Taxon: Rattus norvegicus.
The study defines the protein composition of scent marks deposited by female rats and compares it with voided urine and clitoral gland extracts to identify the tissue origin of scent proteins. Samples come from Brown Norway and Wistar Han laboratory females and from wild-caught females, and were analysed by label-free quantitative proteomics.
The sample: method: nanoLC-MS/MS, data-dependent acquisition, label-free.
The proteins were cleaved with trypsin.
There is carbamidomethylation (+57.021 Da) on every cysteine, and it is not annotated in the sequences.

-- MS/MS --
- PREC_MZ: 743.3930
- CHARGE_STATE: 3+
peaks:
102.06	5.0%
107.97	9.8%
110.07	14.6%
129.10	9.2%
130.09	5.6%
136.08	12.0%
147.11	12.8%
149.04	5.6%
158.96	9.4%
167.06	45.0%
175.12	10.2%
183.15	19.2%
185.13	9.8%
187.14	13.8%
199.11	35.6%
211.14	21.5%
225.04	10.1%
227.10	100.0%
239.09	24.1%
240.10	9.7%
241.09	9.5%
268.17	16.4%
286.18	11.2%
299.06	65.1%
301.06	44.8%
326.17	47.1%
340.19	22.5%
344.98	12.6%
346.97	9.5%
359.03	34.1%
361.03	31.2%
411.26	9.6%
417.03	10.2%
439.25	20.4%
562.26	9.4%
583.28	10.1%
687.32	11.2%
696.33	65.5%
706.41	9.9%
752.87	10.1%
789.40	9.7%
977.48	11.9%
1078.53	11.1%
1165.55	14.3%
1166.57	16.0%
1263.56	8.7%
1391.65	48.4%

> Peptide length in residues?
Its length is 21 residues.

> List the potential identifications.
IPEVLATLPESTSTARPTCGK (confident)

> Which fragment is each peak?
102.06 [imm. E], 129.10 [y1-H2O], 130.09 [y1-NH3], 147.11 [y1], 183.15 [a2], 211.14 [b2], 268.17 [int. LAT-H2O], 286.18 [int. LAT], 326.17 [int. PEV], 340.19 [b3], 411.26 [a4], 439.25 [b4], 562.26 [y5], 583.28 [y11++], 687.32 [y13-H2O++], 696.33 [y13++], 706.41 [b7-H2O], 752.87 [y14++], 789.40 [y7], 977.48 [y9], 1078.53 [y10], 1165.55 [y11], 1391.65 [y13]

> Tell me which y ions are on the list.
y1, y5, y7, y9, y10, y11, y13 and y14.